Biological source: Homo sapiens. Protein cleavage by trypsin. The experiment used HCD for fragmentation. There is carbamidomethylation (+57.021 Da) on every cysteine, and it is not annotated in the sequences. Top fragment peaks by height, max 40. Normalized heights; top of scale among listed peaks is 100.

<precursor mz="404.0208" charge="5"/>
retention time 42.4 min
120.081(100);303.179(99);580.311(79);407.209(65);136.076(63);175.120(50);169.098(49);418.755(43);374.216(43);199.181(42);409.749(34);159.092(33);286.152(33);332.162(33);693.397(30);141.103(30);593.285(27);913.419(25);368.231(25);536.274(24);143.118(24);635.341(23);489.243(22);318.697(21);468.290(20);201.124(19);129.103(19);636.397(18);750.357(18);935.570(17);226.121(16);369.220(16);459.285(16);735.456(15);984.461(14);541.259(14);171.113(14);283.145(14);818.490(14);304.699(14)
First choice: KVTHAVVTVPAYFNDAQR
Posterior probability: 99%
Modified residues: none | Intensity explained: 67% | Backbone bonds with an ion: 11 of 17 | Protein's organism: Homo sapiens | Order taken from the database: K1-V6, F13-N14
Ions assigned: immonium F = 120.08, immonium Y = 136.08, internal PA-28 = 141.10, internal AV-28 = 143.12, internal PA = 169.10, internal AV = 171.11, y1 = 175.12, internal VT = 201.12, y2-17 = 286.15, y2 = 303.18, b6(2+) = 318.70, internal PAY = 332.16, b7(2+) = 368.23, y3 = 374.22, b8-18(2+) = 409.75, b8(2+) = 418.76, b9-18(2+) = 459.29, b9(2+) = 468.29, y4 = 489.24, y9(2+) = 541.26, b7 = 735.46, y6 = 750.36, b8-18 = 818.49, y7 = 913.42, b9 = 935.57, y8 = 984.46